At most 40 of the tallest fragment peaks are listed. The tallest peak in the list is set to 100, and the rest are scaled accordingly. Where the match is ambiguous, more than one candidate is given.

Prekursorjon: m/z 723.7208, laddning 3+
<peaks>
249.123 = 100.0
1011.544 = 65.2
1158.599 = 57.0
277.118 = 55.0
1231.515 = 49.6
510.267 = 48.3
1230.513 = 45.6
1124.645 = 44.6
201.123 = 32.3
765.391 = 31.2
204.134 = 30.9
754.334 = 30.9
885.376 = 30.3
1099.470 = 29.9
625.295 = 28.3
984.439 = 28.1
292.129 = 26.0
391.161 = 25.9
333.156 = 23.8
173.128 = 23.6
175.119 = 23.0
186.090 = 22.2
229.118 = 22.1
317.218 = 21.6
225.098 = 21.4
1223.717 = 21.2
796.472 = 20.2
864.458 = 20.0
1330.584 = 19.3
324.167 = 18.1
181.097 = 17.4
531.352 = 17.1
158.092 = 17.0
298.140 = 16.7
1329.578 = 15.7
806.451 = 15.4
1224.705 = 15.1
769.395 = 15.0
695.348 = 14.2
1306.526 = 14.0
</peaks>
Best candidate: FENAFLSHVISQHQTLLGK (prob. 0.99)
PTMs: none; Chemical formula: C99H153N27O28; Precursor error: +1.3 ppm; Bond coverage: 9 of 18; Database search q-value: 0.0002
Assignments:
<peaks>
249.123 = 100.0 <a2>
1011.544 = 65.2 <?>
1158.599 = 57.0 <b10>
277.118 = 55.0 <b2>
1231.515 = 49.6 <?>
510.267 = 48.3 <?>
1230.513 = 45.6 <?>
1124.645 = 44.6 <y10>
201.123 = 32.3 <?>
765.391 = 31.2 <?>
204.134 = 30.9 <y2>
754.334 = 30.9 <?>
885.376 = 30.3 <?>
1099.470 = 29.9 <?>
625.295 = 28.3 <?>
984.439 = 28.1 <?>
292.129 = 26.0 <?>
391.161 = 25.9 <b3>
333.156 = 23.8 <int NAF>
173.128 = 23.6 <?>
175.119 = 23.0 <?>
186.090 = 22.2 <?>
229.118 = 22.1 <?>
317.218 = 21.6 <y3>
225.098 = 21.4 <?>
1223.717 = 21.2 <y11>
796.472 = 20.2 <y7>
864.458 = 20.0 <?>
1330.584 = 19.3 <?>
324.167 = 18.1 <int SHV>
181.097 = 17.4 <?>
531.352 = 17.1 <y5>
158.092 = 17.0 <?>
298.140 = 16.7 <?>
1329.578 = 15.7 <?>
806.451 = 15.4 <?>
1224.705 = 15.1 <?>
769.395 = 15.0 <?>
695.348 = 14.2 <?>
1306.526 = 14.0 <?>
</peaks>

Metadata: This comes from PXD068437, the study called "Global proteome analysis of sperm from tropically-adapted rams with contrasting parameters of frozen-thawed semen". Species sampled: Ovis aries. Recorded for this sample: strain: hair sheep. enzyme=trypsin. Acquisition was done on Q Exactive Plus.